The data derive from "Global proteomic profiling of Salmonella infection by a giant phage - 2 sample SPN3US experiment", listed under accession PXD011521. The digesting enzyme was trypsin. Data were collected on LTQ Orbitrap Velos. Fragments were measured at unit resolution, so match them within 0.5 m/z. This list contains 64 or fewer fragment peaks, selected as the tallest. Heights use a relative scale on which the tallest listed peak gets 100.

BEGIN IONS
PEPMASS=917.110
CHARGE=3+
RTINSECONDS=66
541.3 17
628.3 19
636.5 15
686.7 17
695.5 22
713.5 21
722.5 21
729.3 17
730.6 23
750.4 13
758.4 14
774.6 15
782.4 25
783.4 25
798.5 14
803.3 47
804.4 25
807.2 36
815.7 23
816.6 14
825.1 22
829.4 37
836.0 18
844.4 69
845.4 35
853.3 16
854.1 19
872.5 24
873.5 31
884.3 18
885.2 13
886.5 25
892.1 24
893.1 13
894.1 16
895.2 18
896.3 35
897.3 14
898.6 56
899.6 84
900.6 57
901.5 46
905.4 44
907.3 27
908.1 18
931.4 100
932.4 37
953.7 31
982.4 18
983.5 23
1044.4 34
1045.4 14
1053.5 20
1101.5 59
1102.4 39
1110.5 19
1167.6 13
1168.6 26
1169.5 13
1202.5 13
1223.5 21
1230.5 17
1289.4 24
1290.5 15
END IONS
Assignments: {"y5": 541.3, "y6": 628.3, "b13(2+)": 695.5, "y7": 729.3, "b7": 750.4, "b15(2+)": 774.6, "b16(2+)": 825.1, "b8-H2O": 829.4, "y8": 844.4, "y8 13C": 845.4, "y9": 931.4, "y9 13C": 932.4, "b19(2+)": 953.7, "y10": 1044.4, "y10 13C": 1045.4, "y11": 1101.5, "y11 13C": 1102.4, "y12": 1202.5, "y13": 1289.4, "y13 13C": 1290.5}
Assignment: QAQDGHLPTLNLTASTGISDTSYSGSK
ID confidence: almost certain, 99%
Lower-ranked matches: n/a
PTMs: none
Chemical formula: C115H185N33O45
Explained intensity: 36%
Cleavages seen: 11 of 26
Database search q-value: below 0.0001
Precursor neutral mass: 2748.308 Da